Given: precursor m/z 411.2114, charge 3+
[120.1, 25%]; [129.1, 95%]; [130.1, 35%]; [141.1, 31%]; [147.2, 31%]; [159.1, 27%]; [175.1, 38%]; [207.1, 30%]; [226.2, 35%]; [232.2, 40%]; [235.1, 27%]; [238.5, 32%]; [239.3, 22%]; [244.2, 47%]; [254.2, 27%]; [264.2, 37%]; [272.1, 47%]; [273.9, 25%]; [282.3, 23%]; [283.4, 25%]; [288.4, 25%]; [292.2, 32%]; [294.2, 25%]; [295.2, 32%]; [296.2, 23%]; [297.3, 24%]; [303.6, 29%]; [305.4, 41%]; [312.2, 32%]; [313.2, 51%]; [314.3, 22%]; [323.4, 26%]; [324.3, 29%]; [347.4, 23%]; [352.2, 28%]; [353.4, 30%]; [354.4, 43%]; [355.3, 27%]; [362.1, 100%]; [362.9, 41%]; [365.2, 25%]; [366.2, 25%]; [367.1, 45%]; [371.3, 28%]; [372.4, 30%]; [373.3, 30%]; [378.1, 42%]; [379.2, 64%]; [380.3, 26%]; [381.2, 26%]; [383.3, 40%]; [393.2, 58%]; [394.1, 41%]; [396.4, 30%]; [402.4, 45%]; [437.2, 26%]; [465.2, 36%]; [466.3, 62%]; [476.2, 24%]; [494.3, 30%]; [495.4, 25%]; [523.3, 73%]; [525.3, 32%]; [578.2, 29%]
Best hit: KKTLGT[Phospho]GSFGR
Confidence in the match: 60%
Alternatives: KKT[Phospho]LGTGSFGR (35%)
The site of the modification is ambiguous.
Source protein: cAMP-dependent protein kinase catalytic subunit beta (PRKACB, P22694); Residues: 47-57; Protein's organism: Homo sapiens; Measured neutral mass: 1230.612 Da
Peaks accounted for for the first candidate:
- 120.1: imm F
- 129.1: b2++
- 175.1: y1
- 232.2: y2
- 379.2: y3
- 466.3: y4
- 523.3: y5

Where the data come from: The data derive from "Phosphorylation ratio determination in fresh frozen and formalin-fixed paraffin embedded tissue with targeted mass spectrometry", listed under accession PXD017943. Organism of origin: Homo sapiens. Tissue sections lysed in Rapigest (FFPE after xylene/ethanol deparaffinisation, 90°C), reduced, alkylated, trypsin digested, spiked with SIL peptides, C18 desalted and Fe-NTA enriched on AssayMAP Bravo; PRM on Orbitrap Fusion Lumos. Instrument for these spectra: Orbitrap Fusion Lumos. Expect fragment mass errors of up to 0.5 m/z.